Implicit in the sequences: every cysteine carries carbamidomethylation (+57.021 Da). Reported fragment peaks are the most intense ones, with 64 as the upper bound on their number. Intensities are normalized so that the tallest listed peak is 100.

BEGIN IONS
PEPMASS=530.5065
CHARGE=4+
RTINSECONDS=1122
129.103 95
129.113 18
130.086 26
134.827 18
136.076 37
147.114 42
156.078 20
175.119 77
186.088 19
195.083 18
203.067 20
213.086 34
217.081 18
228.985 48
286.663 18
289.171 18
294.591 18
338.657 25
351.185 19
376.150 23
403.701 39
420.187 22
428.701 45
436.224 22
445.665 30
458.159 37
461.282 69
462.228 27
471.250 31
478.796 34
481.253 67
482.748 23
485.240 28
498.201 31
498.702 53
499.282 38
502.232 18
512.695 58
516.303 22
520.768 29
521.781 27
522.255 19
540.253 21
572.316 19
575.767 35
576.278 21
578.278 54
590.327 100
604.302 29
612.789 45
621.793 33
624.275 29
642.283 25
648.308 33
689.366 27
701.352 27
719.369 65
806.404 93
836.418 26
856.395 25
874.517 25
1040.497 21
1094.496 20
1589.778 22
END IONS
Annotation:
* 147.114 = y1
* 461.282 = y4
* 590.327 = y5
* 719.369 = y6
* 806.404 = y7
* 403.701 = y7++
* 482.748 = y9++
* 540.253 = y10++
* 575.767 = y11++
* 481.253 = b5
* 856.395 = b8
* 428.701 = b8++
* 485.240 = b9++
* 520.768 = b10++
* 578.278 = b11++
* 621.793 = b12++
* 129.103 = y1-H2O
* 130.086 = y1-NH3
* 572.316 = y5-H2O
* 286.663 = y5-H2O++
* 701.352 = y6-H2O
* 351.185 = y6-H2O++
* 338.657 = b7-NH3++
* 420.187 = b8-NH3++
* 612.789 = b12-H2O++
* 648.308 = b13-H2O++
* 203.067 = int. DS
* 213.086 = int. PD
* 217.081 = int. SE
* 376.150 = int. PDY
* 129.113 = immonium R
* 136.076 = immonium Y
Assignment: KGTGHPDYIADSASEEASRK
Conf.: 0.99
Mods: none
Theoretical neutral mass: 2117.9978 Da
Precursor error: -0.4 ppm
Bond coverage: 11 of 19
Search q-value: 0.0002

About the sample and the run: Sample conditions: organism: Metallosphaera javensis; material: whole cells; treatment: none (host monoculture). Protein digestion was performed with trypsin. Precursors were fragmented using HCD; instrument: Orbitrap Exploris 480.